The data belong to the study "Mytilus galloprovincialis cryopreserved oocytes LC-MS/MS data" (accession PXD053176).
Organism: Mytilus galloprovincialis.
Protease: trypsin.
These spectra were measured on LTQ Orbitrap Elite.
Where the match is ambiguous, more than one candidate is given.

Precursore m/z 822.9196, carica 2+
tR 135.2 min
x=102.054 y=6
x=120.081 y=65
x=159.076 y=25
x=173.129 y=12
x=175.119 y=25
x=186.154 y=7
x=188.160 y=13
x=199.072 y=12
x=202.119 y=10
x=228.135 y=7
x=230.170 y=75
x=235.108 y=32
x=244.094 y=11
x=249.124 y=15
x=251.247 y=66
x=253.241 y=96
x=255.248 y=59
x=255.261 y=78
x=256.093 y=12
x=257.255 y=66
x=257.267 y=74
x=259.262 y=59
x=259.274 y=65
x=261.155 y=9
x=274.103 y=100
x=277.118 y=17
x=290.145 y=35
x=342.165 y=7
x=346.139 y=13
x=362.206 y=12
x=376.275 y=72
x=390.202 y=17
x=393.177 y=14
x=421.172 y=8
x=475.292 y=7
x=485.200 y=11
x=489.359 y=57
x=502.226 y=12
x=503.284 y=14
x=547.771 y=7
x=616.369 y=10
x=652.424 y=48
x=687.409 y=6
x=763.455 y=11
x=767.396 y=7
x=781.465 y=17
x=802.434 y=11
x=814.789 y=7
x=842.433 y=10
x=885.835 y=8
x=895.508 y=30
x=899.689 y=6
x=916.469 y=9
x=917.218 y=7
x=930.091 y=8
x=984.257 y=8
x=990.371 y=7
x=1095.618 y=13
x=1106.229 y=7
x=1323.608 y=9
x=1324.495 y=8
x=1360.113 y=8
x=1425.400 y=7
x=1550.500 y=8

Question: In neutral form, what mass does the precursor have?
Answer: Multiplying (m/z − 1.00728) by 2 gives a neutral mass of 1643.825 Da.

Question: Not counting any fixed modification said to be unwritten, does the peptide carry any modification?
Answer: Yes, as follows: a TMT 6/10/11-plex tag on K12.

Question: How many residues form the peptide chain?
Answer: Its length is 12 residues.

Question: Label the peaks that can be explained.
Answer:
m/z 376.275: y1
m/z 489.359: y2
m/z 652.424: y3
m/z 781.465: y4
m/z 895.508: y5
m/z 1095.618: y7
m/z 159.076: b2
m/z 274.103: b3
m/z 421.172: b4
m/z 763.455: y4-H2O
m/z 256.093: b3-H2O
m/z 393.177: a4
m/z 102.054: immonium E
m/z 120.081: immonium F
m/z 230.170: intact tag

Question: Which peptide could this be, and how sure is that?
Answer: TGDFESLNEYLK[TMT6plex]
Chance of being right: 99%

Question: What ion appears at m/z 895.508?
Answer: The ion observed at m/z 895.508 is y5. It represents the last 5 residues (NEYLK), charge 1+.

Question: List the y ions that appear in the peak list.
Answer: y1, y2, y3, y4, y5 and y7.